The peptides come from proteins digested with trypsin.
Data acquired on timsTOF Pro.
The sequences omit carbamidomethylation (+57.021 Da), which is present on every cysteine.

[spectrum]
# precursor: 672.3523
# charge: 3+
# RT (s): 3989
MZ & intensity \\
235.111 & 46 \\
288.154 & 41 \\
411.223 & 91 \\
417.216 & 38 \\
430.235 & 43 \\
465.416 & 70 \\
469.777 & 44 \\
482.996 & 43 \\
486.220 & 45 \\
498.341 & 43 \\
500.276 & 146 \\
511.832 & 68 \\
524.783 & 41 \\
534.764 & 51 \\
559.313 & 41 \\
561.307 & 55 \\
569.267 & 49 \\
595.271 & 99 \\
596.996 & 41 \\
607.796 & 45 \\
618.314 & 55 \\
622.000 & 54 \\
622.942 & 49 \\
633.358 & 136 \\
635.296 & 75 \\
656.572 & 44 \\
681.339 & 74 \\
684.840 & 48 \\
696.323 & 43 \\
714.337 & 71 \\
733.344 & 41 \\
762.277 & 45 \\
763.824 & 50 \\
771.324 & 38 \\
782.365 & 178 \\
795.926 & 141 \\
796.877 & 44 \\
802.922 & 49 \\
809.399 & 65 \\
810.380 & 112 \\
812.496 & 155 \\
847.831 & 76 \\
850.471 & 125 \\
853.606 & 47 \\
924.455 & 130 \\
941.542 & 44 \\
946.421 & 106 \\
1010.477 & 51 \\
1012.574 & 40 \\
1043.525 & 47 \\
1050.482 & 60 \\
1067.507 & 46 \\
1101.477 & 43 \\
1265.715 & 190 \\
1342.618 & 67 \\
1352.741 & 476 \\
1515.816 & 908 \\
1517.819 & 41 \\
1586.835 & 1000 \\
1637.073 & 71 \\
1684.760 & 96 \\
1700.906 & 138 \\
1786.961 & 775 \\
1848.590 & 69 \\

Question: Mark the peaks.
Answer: [(812.496, "y7"), (941.542, "y8"), (1012.574, "y9"), (1265.715, "y12"), (633.358, "y12^2+"), (1352.741, "y13"), (1515.816, "y14"), (1586.835, "y15"), (850.471, "y16^2+"), (1786.961, "y17"), (500.276, "b5"), (411.223, "b4-18"), (288.154, "a3")]

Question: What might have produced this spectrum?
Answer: DLSLAYSPGVAEPVREIAK
Confidence in the match: 90%

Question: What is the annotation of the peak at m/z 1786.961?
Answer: The identity of the m/z 1786.961 peak is y17: the last 17 residues (SLAYSPGVAEPVREIAK), charge 1+.

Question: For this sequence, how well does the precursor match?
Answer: Using the theoretical m/z of 672.3651, one obtains an error of -19.1 ppm.